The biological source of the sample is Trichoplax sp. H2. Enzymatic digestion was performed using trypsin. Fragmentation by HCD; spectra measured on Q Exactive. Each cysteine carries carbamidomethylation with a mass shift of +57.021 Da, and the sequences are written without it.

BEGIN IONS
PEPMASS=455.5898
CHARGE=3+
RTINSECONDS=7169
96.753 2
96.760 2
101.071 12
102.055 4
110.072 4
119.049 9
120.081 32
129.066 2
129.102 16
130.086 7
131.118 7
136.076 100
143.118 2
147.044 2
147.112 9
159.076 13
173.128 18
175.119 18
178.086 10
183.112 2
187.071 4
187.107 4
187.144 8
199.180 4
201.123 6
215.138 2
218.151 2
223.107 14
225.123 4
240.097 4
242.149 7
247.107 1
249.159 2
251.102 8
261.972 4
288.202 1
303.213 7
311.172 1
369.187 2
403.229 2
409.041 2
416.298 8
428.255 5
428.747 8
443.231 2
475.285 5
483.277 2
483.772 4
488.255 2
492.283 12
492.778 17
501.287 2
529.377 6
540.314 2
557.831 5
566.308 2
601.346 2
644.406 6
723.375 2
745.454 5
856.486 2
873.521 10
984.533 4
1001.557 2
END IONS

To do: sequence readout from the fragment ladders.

For the precursor at m/z 455.5898 in charge state 3+, the neutral mass is 1363.748 Da.

In the y series, reading runs from the C-terminus and begins at water plus a proton (19.018):
y1 175.119: +156.101 = R
y2 303.213: +128.094 = K
y3 416.298: +113.085 = L/I
y4 529.377: +113.079 = L/I
y5 644.406: +115.029 = D
y6 745.454: +101.048 = T
y7 873.521: +128.067 = Q
Last y ion to whole peptide (MH+): 491.23 = a stretch that the mass alone does not identify

Partial sequence: <gap 491.23>QTDLLKR. I and L are not distinguished.

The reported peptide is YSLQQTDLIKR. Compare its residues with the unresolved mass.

491.23 Da is YSLQ, whose residues add up to 491.238.
Total: 1363.746 Da calculated, 1363.748 Da from the precursor.

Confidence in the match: near certain, 99%
Peak identities:
175.12	y1 +R
303.21	y2 +K
416.30	y3 +I
529.38	y4 +L
644.41	y5 +D
745.45	y6 +T
873.52	y7 +Q
1001.56	y8 +Q
501.29	y8++
557.83	y9++ +L
601.35	y10++ +S
251.10	b2 +YS
856.49	y7-NH3
428.26	y7-H2O++
428.75	y7-NH3++
984.53	y8-NH3
492.28	y8-H2O++
492.78	y8-NH3++
223.11	a2
173.13	int SL-CO
183.11	int SL-H2O
201.12	int SL
242.15	int LQ
101.07	immonium Q
136.08	immonium Y